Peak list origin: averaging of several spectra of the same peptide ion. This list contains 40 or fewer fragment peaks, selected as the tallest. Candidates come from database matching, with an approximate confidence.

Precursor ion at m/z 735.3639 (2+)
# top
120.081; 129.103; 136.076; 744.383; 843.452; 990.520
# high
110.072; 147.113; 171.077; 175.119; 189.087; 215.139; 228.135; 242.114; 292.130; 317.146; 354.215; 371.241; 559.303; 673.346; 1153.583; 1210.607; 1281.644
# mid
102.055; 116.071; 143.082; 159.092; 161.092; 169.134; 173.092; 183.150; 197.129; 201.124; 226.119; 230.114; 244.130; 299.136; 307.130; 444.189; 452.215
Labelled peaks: 120.081 (imm. F), 136.076 (imm. Y), 161.092 (a2), 169.134 (int PV-CO), 171.077 (b2-H2O), 173.092 (int TA), 175.119 (y1), 189.087 (b2), 197.129 (int PV), 230.114 (int TAG), 242.114 (b3-H2O), 292.130 (int AGY), 299.136 (b4-H2O), 317.146 (b4), 354.215 (y3-NH3), 371.241 (y3), 559.303 (y5), 673.346 (y6), 744.383 (y7), 843.452 (y8), 990.520 (y9), 1153.583 (y10), 1210.607 (y11), 1281.644 (y12)
Likeliest peptide: STAGYFVANGMPVR, probability 99%
Modified residues: none; Order not shown by the fragments: S1-T2, G10-M11, P12-V13

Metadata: In terms of species, the sample is from Escherichia coli. MS2 fragmentation method: HCD.